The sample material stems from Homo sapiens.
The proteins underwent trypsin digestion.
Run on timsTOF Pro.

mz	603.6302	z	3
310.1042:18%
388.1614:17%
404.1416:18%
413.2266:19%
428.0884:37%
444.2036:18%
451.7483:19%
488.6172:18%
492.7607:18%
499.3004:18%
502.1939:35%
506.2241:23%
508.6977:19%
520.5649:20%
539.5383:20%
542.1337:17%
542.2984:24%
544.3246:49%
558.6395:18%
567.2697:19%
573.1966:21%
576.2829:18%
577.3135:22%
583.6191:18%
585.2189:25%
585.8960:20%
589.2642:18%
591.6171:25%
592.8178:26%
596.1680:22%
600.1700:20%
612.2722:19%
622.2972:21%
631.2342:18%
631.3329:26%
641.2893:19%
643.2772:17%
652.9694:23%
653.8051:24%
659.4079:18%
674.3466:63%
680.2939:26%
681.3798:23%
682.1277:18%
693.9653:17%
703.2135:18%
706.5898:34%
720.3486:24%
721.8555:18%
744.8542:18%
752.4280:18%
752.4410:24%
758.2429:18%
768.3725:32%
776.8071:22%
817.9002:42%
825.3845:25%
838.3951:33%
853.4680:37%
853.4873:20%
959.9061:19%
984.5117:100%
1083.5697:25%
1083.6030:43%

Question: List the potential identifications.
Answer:
- SSTGEYTVMTAHFHLK: firm, 99%

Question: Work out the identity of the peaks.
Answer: 984.5117 y8+, 674.3466 y11++, 544.3246 y4+, 817.9002 y14++, 853.4680 y7+, 592.8178 y10++, 1083.5697 y9+, 542.2984 y9++, 681.3798 y5+, 752.4280 y6+, 492.7607 y8++

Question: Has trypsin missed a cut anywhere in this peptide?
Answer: None present.